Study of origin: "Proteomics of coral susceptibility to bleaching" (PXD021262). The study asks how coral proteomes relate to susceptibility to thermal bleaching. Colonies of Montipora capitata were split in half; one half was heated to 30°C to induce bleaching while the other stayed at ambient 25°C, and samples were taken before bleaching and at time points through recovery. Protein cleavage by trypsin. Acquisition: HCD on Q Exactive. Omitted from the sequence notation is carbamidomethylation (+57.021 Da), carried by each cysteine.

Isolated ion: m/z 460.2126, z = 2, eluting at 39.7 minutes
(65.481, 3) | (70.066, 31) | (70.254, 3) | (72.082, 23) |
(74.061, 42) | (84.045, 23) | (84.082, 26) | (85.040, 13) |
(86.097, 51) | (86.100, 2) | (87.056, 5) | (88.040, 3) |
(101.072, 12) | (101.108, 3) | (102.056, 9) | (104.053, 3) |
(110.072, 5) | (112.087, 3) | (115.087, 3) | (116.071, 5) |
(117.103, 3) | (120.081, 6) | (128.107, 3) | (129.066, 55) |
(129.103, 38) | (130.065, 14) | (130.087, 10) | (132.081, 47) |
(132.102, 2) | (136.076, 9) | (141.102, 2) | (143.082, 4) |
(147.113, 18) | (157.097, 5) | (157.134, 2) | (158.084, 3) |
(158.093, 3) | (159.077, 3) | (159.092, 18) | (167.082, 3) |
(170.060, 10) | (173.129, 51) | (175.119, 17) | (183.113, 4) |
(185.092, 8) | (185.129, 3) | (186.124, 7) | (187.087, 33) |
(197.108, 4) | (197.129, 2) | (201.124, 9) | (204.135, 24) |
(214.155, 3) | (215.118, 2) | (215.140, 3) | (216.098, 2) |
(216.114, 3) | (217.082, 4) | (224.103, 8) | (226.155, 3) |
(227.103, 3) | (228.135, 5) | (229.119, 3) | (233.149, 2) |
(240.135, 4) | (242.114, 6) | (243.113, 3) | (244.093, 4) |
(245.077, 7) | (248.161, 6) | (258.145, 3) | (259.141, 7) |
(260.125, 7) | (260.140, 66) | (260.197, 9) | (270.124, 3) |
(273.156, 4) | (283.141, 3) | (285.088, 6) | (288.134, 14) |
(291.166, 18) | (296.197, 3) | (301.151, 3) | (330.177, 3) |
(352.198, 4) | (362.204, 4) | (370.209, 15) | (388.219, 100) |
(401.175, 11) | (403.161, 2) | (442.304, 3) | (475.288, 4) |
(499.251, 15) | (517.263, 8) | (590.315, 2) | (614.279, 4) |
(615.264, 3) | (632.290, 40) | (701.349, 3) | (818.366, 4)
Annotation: imm(P) = 70.066; a1 = 74.061; imm(E-H2O) = 84.045; imm(K-NH3) = 84.082; imm(D) = 88.040; imm(K) = 101.108; imm(E) = 102.056; y1-H2O = 129.103; y1-NH3 = 130.087; y1 = 147.113; imm(W) = 159.092; y2-H2O = 186.124; y2 = 204.135; internal PSG-H2O = 224.103; internal PSG = 242.114; a2 = 260.140; b2-H2O = 270.124; y3-H2O = 273.156; b2 = 288.134; y3 = 291.166; y4-H2O = 370.209; y4 = 388.219; y7-NH3 2+ = 401.175; b3 = 403.161; y5-H2O = 499.251; y5 = 517.263; y6-H2O = 614.279; y6-NH3 = 615.264; y6 = 632.290; y7 = 818.366
Matches:
1. TWDEPSGK (0.99)
Mods: none; Molecular formula: C40H58N10O15; Precursor mass error: +2.5 ppm; Measured neutral mass: 918.411 Da; Order not fixed by the main ion series: none